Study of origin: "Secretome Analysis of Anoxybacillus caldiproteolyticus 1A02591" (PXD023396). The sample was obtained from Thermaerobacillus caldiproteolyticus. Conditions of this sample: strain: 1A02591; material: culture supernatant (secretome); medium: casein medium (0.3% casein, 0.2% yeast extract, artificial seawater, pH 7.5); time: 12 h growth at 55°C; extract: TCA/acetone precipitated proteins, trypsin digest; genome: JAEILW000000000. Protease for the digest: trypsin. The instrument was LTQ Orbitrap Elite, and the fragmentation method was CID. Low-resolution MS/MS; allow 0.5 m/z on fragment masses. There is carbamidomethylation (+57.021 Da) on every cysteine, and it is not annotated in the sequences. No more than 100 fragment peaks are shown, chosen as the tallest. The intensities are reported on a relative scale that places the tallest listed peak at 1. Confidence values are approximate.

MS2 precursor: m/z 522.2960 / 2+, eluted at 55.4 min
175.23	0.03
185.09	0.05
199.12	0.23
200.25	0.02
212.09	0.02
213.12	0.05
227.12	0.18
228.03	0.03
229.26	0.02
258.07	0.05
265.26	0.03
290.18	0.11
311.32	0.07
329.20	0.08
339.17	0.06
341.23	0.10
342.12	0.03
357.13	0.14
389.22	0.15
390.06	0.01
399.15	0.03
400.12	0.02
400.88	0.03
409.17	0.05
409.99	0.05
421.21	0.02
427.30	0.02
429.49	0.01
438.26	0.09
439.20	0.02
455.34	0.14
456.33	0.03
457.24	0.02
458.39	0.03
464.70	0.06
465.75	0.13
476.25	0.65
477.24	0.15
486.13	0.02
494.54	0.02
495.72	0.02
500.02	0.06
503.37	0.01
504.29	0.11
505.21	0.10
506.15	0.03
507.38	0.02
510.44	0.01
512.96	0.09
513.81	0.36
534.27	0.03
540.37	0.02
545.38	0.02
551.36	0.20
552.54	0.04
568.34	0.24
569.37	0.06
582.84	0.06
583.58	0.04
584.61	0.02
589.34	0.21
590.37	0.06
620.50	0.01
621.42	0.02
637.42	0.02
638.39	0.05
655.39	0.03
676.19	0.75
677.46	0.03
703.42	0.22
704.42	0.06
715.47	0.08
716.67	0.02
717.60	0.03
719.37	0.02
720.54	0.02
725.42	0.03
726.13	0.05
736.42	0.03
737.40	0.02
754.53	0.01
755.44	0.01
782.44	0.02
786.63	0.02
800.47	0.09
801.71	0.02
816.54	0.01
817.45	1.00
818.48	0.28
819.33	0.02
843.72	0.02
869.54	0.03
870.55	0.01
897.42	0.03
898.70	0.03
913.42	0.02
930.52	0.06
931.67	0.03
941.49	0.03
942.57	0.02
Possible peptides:
- ILNNLSVDR [very high]
Modifications: none; Precursor error: +0.3 ppm; Bond coverage: 8 of 8; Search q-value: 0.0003; Protein match: Large ribosomal subunit protein uL4 (rplD, A0A7V9Z9Y2); Measured neutral mass: 1042.577 Da
Assigned peaks: 175.23: y1+ | 199.12: a2+ | 227.12: b2+ | 290.18: y2+ | 341.23: b3+ | 389.22: y3+ | 390.06: y3+ iso1 | 438.26: b4-NH3+ | 439.20: b4-NH3+ iso1 | 455.34: b4+ | 456.33: b4+ iso1 | 465.75: y8++ | 476.25: y4+ | 477.24: y4+ iso1 | 540.37: a5+ | 551.36: b5-NH3+ | 552.54: b5-NH3+ iso1 | 568.34: b5+ | 569.37: b5+ iso1 | 589.34: y5+ | 590.37: y5+ iso1 | 637.42: b6-H2O+ | 638.39: b6-NH3+ | 655.39: b6+ | 703.42: y6+ | 704.42: y6+ iso1 | 736.42: b7-H2O+ | 800.47: y7-NH3+ | 817.45: y7+ | 818.48: y7+ iso1 | 869.54: b8+ | 870.55: b8+ iso1 | 930.52: y8+ | 931.67: y8+ iso1